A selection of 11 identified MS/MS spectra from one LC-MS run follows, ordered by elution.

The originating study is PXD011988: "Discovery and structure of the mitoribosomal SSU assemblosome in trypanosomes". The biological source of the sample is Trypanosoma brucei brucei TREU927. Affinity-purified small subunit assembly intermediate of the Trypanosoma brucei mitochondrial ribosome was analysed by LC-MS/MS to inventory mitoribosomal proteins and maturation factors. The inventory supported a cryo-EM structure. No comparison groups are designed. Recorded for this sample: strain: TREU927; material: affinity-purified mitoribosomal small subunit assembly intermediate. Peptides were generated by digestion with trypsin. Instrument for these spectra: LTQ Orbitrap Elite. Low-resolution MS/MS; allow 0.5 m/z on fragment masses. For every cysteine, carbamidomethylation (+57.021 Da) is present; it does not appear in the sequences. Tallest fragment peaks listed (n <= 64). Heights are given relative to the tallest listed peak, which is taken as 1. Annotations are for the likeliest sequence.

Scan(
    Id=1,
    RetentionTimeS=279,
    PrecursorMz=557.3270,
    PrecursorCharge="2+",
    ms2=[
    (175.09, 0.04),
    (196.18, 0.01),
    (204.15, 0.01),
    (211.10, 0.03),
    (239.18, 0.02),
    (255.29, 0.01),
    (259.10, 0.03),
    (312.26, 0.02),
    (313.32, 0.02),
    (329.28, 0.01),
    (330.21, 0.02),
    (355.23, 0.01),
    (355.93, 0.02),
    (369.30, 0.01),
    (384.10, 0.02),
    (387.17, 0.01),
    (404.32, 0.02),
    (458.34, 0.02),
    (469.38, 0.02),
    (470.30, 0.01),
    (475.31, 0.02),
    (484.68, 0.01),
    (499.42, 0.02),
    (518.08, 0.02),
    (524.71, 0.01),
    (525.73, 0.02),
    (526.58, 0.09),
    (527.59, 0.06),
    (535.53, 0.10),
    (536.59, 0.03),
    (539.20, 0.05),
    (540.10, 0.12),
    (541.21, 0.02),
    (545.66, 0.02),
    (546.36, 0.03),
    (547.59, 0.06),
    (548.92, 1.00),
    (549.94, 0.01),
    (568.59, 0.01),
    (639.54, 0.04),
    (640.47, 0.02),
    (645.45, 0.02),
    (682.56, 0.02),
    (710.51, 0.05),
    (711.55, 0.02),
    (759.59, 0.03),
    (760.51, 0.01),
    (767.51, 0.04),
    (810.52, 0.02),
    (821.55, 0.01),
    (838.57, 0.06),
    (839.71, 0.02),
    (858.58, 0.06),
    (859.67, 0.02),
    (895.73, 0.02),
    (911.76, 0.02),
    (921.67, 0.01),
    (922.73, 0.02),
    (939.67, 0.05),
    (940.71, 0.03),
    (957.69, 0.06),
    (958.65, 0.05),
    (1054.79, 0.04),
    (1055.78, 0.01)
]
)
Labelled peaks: 175.09 is y1, 475.31 is y5, 546.36 is y6, 645.45 is y7, 759.59 is y8, 858.58 is y9, 957.69 is y10, 639.54 is b6, 710.51 is b7, 767.51 is b8, 838.57 is b9, 640.47 is b6 M+1, 711.55 is b7 M+1, 760.51 is y8 M+1, 839.71 is b9 M+1, 859.67 is y9 M+1
What it could be: {"RVVNVAAGATR": "secure"}
Theoretical neutral mass: 1112.6414 Da; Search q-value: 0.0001; Organism: Trypanosoma brucei

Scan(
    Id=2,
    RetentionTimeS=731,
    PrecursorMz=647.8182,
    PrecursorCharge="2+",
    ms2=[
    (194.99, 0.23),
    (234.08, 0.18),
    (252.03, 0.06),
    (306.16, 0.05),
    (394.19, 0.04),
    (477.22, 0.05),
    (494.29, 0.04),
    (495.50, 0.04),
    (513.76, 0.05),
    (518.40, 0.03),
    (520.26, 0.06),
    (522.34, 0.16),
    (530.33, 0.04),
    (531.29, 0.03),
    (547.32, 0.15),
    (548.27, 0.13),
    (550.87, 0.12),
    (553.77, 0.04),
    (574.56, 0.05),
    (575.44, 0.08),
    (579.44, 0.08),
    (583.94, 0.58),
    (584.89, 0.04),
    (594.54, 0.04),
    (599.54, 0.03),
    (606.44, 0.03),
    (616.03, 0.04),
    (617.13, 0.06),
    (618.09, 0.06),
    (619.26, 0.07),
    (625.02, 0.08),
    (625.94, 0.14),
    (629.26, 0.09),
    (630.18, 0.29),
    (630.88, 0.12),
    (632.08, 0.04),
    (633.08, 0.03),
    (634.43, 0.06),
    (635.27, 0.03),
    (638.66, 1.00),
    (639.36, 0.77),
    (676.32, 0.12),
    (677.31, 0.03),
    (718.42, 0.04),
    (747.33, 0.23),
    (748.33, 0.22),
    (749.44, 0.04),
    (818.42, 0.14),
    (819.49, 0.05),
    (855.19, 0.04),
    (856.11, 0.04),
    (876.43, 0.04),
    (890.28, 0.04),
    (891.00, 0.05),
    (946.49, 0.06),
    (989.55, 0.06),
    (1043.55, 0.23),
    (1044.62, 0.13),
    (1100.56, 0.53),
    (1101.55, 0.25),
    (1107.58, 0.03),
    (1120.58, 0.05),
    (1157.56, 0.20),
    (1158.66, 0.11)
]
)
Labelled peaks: 306.16 is y2, 547.32 is y4, 676.32 is y5, 747.33 is y6, 818.42 is y7, 946.49 is y8, 1043.55 is y9, 522.34 is y9 2+, 1100.56 is y10, 550.87 is y10 2+, 1157.56 is y11, 579.44 is y11 2+, 194.99 is b2, 252.03 is b3, 477.22 is b5, 548.27 is b6, 619.26 is b7, 876.43 is b9, 989.55 is b10, 1120.58 is b11, 234.08 is b3-H2O, 520.26 is a6, 638.66 is precursor-H2O 2+, 677.31 is y5 M+1, 819.49 is y7 M+1, 1044.62 is y9 M+1, 1101.55 is y10 M+1, 1158.66 is y11 M+1
What it could be: {"HGGPQAAEQLMR": "secure"}
Theoretical neutral mass: 1293.6248 Da; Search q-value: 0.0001; Organism: Trypanosoma brucei

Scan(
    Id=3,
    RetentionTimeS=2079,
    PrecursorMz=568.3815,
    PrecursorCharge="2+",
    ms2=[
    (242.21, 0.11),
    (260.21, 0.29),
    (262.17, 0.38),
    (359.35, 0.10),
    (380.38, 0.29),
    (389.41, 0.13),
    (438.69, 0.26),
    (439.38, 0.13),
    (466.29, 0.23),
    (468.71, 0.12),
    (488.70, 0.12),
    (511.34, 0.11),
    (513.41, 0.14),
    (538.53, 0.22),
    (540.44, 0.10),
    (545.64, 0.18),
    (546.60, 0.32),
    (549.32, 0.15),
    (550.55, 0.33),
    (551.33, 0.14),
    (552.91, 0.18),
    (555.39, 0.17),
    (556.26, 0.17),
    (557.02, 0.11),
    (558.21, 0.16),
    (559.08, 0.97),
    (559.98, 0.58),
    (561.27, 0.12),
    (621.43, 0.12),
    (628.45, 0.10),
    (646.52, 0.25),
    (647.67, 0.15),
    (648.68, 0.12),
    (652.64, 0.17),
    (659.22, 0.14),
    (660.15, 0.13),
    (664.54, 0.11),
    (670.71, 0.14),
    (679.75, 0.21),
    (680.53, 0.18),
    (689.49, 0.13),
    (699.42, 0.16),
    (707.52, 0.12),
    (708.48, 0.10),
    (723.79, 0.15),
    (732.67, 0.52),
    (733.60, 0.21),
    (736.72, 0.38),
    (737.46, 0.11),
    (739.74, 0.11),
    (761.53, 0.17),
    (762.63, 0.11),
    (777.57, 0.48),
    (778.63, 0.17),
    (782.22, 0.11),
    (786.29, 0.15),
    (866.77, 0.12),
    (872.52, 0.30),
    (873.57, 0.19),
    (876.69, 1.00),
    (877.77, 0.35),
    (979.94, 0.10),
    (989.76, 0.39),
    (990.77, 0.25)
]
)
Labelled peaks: 260.21 is y2, 359.35 is y3, 866.77 is y8, 466.29 is b4, 664.54 is b6, 777.57 is b7, 876.69 is b8, 989.76 is b9, 646.52 is b6-H2O, 242.21 is a2 or y2-H2O, 559.08 is precursor-H2O 2+, 778.63 is b7 M+1, 877.77 is b8 M+1, 990.77 is b9 M+1
What it could be: {"RLPVPTLVLK": "secure"}
Theoretical neutral mass: 1134.7489 Da; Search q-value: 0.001; Organism: Trypanosoma brucei

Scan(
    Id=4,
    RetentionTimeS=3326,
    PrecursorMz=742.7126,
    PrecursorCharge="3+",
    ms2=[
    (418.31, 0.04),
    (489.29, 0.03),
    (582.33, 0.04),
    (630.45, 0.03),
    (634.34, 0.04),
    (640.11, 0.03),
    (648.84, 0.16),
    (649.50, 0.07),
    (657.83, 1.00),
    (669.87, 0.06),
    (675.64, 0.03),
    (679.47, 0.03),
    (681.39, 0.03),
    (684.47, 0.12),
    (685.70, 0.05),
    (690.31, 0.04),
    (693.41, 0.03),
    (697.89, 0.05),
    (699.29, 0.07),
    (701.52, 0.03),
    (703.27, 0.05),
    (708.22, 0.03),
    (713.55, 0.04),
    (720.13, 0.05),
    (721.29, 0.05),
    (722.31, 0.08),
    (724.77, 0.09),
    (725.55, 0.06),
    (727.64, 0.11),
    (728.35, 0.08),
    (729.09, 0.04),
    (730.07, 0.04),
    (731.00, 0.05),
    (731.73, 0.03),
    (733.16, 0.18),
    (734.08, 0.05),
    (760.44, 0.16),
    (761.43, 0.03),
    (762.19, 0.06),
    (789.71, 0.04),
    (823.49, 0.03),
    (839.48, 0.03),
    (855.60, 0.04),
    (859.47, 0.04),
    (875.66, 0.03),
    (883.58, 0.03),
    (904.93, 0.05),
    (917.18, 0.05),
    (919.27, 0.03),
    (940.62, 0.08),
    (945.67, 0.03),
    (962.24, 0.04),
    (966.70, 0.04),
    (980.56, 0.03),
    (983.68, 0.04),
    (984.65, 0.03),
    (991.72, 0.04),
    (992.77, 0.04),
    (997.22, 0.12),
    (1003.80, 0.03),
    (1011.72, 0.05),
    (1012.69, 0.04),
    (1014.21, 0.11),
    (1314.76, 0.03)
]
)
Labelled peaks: 418.31 is y4, 489.29 is y5, 703.27 is y7, 760.44 is y8, 859.47 is y9, 1014.21 is y20 2+, 839.48 is b8, 648.84 is b12 2+, 684.47 is b13 2+, 940.62 is b19 2+, 997.22 is b20 2+, 722.31 is b7-H2O, 724.77 is b14-H2O 2+, 761.43 is y8 M+1
What it could be: {"AQPSDLQVNEVDAVGDVAALSK": "probable"}
Theoretical neutral mass: 2225.1176 Da; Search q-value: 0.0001; Organism: Trypanosoma brucei

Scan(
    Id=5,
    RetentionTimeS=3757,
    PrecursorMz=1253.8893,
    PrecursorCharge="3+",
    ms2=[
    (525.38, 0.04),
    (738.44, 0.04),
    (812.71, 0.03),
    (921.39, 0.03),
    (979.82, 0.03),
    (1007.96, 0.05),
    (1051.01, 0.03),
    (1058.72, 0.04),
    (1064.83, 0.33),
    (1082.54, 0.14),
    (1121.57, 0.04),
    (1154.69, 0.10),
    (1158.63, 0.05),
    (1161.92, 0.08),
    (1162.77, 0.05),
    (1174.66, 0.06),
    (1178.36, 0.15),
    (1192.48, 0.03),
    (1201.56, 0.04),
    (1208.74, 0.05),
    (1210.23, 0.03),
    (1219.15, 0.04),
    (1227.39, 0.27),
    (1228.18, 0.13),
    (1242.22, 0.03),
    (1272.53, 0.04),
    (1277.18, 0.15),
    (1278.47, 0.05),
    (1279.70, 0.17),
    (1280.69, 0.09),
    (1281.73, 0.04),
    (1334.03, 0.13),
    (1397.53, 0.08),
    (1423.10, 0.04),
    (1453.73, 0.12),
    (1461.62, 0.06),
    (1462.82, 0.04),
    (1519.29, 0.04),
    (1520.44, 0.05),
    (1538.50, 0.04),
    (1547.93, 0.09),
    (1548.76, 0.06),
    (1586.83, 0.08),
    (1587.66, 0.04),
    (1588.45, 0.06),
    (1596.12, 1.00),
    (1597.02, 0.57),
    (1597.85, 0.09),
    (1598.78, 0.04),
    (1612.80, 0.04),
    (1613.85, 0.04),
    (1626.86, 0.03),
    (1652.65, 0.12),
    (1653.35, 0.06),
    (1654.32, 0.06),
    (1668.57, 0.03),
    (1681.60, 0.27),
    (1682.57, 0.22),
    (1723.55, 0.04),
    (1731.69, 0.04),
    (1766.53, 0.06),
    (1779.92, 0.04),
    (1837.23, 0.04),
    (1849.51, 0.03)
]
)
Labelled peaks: 1612.80 is y13, 1007.96 is y17 2+, 1161.92 is y19 2+, 1227.39 is y20 2+, 1596.12 is y27 2+, 1652.65 is y28 2+, 1681.60 is y29 2+, 1766.53 is y31 2+, 1208.74 is b12, 1279.70 is y10 or a13, 1613.85 is y13 M+1
What it could be: {"VEAVGNPGDQQIVMCFGNCAPHVPQSTYYMMMK": "probable"}
Theoretical neutral mass: 3758.6482 Da; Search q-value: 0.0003; Organism: Trypanosoma brucei

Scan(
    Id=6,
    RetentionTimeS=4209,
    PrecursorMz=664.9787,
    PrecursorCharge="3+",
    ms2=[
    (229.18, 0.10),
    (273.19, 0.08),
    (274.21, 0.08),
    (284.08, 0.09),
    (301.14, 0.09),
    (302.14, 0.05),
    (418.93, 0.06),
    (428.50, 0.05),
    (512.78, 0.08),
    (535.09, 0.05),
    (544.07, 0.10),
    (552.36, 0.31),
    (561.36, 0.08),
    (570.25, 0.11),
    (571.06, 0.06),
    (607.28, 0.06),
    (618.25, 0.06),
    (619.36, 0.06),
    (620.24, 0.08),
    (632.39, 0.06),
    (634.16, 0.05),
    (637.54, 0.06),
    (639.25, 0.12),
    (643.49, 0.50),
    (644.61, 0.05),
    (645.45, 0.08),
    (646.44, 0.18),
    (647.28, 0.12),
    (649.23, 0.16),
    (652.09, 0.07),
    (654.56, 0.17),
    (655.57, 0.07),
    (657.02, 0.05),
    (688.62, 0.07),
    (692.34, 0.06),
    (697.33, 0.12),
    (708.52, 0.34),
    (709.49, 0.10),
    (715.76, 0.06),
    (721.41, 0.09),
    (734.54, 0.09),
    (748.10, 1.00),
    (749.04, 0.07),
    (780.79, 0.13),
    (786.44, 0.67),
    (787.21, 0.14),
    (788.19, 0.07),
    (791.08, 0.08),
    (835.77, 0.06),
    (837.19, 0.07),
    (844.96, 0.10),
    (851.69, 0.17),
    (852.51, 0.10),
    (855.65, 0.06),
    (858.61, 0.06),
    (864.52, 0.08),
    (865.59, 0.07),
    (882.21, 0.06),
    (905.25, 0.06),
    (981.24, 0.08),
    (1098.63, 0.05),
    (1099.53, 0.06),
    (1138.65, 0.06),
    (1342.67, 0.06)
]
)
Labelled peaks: 552.36 is y4, 512.78 is b8 2+, 1138.65 is b9, 643.49 is b10 2+, 1342.67 is b11, 721.41 is b12 2+, 851.69 is b14-H2O 2+, 570.25 is y10 2+ or b9 2+, 708.52 is y12 2+ or y6
What it could be: {"YWNNEFLGNFGVYDVR": "probable"}
Theoretical neutral mass: 1991.9166 Da; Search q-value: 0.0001; Organism: Trypanosoma brucei

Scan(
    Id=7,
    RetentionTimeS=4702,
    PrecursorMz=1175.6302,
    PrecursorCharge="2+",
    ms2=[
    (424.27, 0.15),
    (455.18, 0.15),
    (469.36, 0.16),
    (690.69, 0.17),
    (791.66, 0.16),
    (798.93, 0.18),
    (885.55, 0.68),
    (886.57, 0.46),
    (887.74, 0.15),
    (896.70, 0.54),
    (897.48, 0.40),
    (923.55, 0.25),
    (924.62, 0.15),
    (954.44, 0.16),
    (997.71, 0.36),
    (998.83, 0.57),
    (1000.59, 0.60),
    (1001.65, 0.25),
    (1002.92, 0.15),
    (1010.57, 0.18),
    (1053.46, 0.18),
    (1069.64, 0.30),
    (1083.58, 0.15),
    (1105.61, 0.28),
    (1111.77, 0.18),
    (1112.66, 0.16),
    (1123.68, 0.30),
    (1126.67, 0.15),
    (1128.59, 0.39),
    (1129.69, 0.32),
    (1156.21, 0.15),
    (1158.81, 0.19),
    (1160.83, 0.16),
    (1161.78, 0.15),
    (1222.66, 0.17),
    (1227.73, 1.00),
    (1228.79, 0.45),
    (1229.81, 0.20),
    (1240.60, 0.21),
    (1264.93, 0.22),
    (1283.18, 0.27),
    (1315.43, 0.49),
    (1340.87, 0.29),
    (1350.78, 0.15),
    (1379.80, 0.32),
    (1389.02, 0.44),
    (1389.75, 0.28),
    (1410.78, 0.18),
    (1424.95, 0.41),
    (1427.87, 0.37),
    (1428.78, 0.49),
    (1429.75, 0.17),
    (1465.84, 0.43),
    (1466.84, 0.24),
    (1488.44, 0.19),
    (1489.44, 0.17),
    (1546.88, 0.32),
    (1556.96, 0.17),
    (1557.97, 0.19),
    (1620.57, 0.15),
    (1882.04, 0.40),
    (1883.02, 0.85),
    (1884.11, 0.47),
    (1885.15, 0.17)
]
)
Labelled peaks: 885.55 is y8, 1000.59 is y9, 1128.59 is y10, 1227.73 is y11, 1340.87 is y12, 1427.87 is y13, 1556.96 is y14, 1882.04 is y17, 1111.77 is y20 2+, 469.36 is b5, 923.55 is b9, 1010.57 is b10, 1123.68 is b11, 1222.66 is b12, 1350.78 is b13, 1465.84 is b14, 1410.78 is y13-NH3, 1105.61 is b11-H2O, 886.57 is y8 M+1, 924.62 is b9 M+1, 1001.65 is y9 M+1, 1129.69 is y10 M+1, 1228.79 is y11 M+1, 1466.84 is b14 M+1, 1557.97 is y14 M+1
What it could be: {"AGVQLPDLESIVQDPIQLEASK": "probable"}
Theoretical neutral mass: 2349.2428 Da; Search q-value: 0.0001; Organism: Trypanosoma brucei

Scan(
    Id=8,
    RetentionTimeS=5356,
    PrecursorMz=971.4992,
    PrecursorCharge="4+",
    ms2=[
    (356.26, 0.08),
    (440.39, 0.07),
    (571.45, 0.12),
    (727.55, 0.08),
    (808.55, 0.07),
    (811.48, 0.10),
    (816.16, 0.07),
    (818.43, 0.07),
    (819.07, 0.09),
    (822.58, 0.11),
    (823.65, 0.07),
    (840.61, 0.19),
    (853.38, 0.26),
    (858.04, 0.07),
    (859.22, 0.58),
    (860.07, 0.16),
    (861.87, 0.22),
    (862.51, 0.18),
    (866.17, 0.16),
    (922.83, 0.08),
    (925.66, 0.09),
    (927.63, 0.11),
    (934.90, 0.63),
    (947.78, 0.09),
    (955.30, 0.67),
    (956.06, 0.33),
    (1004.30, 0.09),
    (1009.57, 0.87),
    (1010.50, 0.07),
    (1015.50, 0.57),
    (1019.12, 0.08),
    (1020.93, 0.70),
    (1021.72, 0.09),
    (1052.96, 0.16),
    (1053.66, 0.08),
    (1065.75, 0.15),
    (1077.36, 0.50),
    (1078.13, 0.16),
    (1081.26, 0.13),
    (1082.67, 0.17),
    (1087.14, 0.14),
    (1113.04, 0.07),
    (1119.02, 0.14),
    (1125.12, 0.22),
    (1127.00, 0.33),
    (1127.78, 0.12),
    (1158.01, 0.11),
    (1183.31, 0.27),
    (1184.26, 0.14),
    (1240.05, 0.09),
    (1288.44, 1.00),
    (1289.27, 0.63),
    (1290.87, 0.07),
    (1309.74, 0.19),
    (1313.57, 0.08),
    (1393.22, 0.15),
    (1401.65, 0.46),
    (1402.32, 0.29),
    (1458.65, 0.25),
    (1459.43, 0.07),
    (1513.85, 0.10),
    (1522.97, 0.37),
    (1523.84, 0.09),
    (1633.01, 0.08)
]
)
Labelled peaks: 927.63 is y7, 818.43 is y14 2+, 861.87 is y15 2+, 955.30 is y16 2+, 1020.93 is y17 2+, 1077.36 is y18 2+, 1127.00 is y19 2+, 1183.31 is y20 2+, 1240.05 is y21 2+, 1288.44 is y22 2+, 859.22 is y22 3+, 1401.65 is y24 2+, 934.90 is y24 3+, 1458.65 is y25 2+, 1015.50 is y26 3+, 1052.96 is y27 3+, 727.55 is b7, 840.61 is b8, 1082.67 is b10, 866.17 is b16 2+, 922.83 is b17 2+, 1081.26 is b19 2+, 822.58 is b8-H2O, 823.65 is b8-H2O M+1
What it could be: {"ALLDVNTIQNPEPIIVLMWSVNEAGTHAPNHFWR": "probable"}
Theoretical neutral mass: 3881.9675 Da; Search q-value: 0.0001; Organism: Trypanosoma brucei

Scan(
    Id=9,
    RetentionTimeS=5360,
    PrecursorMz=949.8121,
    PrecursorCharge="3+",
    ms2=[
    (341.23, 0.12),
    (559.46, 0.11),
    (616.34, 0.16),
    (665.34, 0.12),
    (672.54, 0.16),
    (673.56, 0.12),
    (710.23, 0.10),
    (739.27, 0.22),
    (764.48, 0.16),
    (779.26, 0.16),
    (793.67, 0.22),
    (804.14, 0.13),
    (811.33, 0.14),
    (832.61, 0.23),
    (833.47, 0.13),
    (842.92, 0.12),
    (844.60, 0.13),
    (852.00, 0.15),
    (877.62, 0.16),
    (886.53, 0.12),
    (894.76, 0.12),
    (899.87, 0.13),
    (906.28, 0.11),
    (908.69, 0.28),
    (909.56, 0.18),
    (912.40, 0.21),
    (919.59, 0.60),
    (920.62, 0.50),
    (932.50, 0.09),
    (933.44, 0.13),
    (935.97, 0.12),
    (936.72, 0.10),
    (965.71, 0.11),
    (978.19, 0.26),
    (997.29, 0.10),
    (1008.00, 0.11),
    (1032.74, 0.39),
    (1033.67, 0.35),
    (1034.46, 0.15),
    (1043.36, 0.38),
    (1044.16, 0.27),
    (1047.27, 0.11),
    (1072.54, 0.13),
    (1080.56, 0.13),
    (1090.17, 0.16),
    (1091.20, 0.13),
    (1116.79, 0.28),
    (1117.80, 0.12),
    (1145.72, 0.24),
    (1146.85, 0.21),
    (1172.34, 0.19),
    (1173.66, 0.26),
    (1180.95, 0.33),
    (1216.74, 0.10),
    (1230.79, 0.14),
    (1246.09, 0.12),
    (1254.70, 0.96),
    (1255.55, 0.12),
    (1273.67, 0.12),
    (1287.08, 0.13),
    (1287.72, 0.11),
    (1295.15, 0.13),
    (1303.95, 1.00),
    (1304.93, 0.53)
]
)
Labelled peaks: 559.46 is y5, 672.54 is y6, 832.61 is y7, 919.59 is y8, 1032.74 is y9, 1145.72 is y10, 1216.74 is y11, 1043.36 is y19 2+, 1116.79 is y20 2+, 1180.95 is y21 2+, 341.23 is b3, 852.00 is b15 2+, 908.69 is b16 2+, 1173.66 is b21 2+, 1287.08 is b23 2+, 1303.95 is y23 2+ or y12, 833.47 is y7 M+1, 1146.85 is y10 M+1
What it could be: {"LQVFQFMDDHPDASAIISCIGLLTR": "secure"}
Theoretical neutral mass: 2846.4095 Da; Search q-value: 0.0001; Organism: Trypanosoma brucei

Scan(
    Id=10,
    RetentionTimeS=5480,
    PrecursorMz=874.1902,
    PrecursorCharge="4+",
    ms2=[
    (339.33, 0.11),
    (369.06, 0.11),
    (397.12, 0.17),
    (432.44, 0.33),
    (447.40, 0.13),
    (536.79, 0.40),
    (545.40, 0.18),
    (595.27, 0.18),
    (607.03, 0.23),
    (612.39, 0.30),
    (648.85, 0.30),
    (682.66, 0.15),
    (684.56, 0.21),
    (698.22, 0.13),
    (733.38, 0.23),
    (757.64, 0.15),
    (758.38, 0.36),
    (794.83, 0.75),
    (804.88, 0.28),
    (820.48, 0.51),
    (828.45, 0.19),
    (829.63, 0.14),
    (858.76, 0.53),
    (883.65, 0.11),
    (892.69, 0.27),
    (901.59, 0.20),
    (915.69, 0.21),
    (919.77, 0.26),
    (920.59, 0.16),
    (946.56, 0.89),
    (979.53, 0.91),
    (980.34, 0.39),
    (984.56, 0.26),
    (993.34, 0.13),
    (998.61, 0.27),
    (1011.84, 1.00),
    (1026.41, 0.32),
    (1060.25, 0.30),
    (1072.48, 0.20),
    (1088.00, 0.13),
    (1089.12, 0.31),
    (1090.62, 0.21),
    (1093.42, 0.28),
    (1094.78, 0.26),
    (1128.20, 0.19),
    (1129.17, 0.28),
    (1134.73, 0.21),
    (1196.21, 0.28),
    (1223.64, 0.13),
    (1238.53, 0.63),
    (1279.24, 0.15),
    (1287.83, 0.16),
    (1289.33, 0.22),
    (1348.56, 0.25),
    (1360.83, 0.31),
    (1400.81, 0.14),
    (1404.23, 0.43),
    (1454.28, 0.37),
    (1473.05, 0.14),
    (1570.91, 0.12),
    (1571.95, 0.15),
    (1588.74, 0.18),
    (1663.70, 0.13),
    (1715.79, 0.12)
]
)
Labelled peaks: 432.44 is y4, 545.40 is y5, 682.66 is y6, 1072.48 is y9, 536.79 is y9 2+, 919.77 is y16 2+, 1011.84 is y18 2+, 1093.42 is y19 2+, 858.76 is y23 3+, 1360.83 is y24 2+, 979.53 is y26 3+, 1238.53 is b11, 1588.74 is y28-H2O 2+
What it could be: {"LGECVTNFTDTAYIAHLESSVINEFHLALTK": "probable"}
Theoretical neutral mass: 3492.7235 Da; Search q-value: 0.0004; Organism: Trypanosoma brucei

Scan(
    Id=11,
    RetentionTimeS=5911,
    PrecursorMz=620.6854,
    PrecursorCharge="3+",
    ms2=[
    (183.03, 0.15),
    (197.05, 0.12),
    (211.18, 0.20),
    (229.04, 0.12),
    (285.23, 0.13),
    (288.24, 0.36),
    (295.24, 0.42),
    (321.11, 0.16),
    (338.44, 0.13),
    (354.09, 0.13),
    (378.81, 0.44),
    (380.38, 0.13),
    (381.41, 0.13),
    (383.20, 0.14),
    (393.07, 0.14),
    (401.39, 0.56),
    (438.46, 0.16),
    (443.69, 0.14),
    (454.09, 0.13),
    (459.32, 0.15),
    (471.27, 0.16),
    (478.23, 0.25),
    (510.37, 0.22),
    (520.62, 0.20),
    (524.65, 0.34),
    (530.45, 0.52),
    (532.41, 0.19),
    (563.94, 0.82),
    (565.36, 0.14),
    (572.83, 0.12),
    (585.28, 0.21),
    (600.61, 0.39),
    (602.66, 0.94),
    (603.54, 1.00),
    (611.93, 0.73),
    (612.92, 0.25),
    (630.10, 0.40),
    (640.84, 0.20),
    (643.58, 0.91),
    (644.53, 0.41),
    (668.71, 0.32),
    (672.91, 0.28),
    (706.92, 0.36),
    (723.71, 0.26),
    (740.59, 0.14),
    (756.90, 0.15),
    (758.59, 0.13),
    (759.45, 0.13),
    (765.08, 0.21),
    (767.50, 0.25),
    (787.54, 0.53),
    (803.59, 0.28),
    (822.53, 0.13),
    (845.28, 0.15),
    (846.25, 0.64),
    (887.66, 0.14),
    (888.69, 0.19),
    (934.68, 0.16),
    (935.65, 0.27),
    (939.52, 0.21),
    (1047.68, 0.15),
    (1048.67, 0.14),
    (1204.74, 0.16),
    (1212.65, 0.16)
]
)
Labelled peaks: 288.24 is y2, 401.39 is y3, 530.45 is y4, 643.58 is y5, 378.81 is y6 2+, 887.66 is y7, 668.71 is y11 2+, 740.59 is y13 2+, 381.41 is b4, 438.46 is b5, 600.61 is b12-H2O 2+, 644.53 is y5 M+1
What it could be: {"GLPLGSDGYLMILEILR": "probable"}
Theoretical neutral mass: 1859.0227 Da; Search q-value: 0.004; Organism: Trypanosoma brucei